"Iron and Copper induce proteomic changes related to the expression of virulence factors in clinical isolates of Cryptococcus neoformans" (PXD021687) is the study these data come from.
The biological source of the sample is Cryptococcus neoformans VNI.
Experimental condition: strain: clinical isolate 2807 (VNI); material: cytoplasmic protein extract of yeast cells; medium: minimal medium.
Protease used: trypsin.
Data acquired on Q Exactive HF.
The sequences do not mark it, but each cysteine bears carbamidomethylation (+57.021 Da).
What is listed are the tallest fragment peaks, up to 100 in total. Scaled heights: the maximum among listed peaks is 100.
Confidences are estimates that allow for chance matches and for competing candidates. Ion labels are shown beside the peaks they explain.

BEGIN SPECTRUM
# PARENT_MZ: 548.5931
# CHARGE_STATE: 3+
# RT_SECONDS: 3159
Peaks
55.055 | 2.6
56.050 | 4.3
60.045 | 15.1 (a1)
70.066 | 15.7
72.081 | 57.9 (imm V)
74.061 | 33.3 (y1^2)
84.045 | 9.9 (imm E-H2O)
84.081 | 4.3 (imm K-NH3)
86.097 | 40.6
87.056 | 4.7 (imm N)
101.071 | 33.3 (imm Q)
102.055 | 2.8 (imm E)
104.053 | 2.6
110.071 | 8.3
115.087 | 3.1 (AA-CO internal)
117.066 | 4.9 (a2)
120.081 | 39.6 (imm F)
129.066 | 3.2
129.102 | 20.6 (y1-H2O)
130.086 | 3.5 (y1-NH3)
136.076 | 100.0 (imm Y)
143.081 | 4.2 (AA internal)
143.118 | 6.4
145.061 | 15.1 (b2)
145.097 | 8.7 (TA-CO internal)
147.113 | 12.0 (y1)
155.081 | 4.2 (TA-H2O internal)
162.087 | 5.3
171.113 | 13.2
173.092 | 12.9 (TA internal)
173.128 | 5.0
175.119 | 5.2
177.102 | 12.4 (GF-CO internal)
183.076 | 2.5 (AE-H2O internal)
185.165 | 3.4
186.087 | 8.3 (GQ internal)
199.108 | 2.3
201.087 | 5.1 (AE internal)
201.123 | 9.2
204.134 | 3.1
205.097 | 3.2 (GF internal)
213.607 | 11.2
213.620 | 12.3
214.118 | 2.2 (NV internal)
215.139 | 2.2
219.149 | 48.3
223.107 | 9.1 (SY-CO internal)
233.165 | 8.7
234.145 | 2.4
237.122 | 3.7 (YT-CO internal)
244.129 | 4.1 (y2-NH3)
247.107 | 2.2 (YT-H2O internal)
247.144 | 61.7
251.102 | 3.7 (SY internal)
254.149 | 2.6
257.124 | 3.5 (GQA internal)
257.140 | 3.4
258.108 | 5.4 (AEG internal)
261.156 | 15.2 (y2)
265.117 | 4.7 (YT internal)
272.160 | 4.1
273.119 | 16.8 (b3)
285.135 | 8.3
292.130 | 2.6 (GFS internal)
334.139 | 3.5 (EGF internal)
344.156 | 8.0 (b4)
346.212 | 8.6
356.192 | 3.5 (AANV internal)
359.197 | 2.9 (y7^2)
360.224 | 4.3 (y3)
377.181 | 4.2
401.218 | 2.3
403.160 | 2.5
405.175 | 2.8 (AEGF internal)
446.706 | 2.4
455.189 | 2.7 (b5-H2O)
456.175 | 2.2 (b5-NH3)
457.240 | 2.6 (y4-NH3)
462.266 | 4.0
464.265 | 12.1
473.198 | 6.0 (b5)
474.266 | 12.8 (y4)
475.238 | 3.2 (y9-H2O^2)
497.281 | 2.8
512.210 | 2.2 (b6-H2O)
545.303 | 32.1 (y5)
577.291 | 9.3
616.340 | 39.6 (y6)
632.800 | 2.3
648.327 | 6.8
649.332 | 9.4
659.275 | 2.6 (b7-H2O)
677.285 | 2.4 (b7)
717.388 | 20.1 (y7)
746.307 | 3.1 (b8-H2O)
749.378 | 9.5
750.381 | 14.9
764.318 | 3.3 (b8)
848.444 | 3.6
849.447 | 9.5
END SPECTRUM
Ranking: {"SGQAEGFSYTAANVNK": "99%"}
Modified residues: none; Molecular formula: C70H106N20O26; Calculated mass: 1642.7587 Da; Precursor error: -0.8 ppm; Share of listed intensity explained: 62%; From protein: Cytochrome c (CNAG_00716, J9VHI6); Residues: 48-63; Taxon: Cryptococcus neoformans; Precursor neutral mass: 1642.757 Da
Another precursor seems to contribute: VFVTADSVTR, charge 2, m/z 547.79; its peaks: y1 175.119 | b2 247.144 | b3 346.212 | y4 462.266 | y5 577.291 | y6 648.327 | y7 749.378 | y8 848.444